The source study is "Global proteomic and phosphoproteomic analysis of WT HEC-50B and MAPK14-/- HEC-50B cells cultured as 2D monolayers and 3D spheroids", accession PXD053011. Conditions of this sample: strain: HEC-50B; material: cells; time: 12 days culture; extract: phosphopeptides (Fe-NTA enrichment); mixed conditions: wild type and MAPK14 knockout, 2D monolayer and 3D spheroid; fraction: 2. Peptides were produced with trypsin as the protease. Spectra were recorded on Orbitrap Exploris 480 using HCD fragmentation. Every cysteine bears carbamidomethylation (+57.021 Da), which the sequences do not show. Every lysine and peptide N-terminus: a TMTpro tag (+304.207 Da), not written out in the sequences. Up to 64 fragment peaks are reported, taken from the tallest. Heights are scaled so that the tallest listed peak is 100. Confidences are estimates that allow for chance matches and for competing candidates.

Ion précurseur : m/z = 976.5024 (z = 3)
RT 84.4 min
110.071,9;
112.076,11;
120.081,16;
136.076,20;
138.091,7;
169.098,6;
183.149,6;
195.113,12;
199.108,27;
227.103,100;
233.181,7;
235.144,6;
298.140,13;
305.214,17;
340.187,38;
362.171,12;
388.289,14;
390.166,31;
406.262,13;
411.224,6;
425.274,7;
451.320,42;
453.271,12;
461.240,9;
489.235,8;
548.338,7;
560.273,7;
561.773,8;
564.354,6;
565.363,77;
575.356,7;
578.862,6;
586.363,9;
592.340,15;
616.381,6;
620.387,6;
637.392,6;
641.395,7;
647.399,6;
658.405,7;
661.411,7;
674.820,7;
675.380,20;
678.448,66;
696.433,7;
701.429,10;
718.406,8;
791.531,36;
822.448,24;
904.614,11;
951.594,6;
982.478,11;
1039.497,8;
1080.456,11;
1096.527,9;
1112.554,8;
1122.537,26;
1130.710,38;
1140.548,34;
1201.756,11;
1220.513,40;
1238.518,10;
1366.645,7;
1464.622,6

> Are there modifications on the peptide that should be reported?
The answer is yes: phosphorylation on T3.

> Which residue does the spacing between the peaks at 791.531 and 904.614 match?
That is a gap of 113.083, so it matches leucine or isoleucine (L/I) (residue mass 113.084).

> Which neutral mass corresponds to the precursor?
Neutral mass: 2926.485 Da; formula: (m/z − 1.00728) × 3.

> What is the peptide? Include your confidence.
  TWT(ph)FCGTPEYVAPEIILNK [0.99]

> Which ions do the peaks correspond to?
227.103 is internal-PE, 565.363 is y(2), 678.448 is y(3), 451.320 is y(1), 1220.513 is b(7)-H2O, 1130.710 is y(7), 340.187 is internal-PEI, 791.531 is y(4), 1140.548 is b(7)-H3PO4, 390.166 is internal-PEY, 199.108 is internal-TP, 822.448 is b(4)-H3PO4, 675.380 is b(3)-H3PO4, 136.076 is Y immonium, 305.214 is tag ion, 120.081 is F immonium, 592.340 is b(2), 298.140 is internal-APE, 406.262 is b(1), 453.271 is internal-PEII, 982.478 is b(5)-H3PO4, 904.614 is y(5), 1080.456 is b(5), 1201.756 is y(8), 1238.518 is b(7), 1039.497 is b(6)-H3PO4, 489.235 is internal-PEYV, 1366.645 is b(9)-H3PO4, 548.338 is y(2)-NH3, 560.273 is internal-PEYVA, 1464.622 is b(9), 169.098 is internal-AP, 411.224 is internal-APEI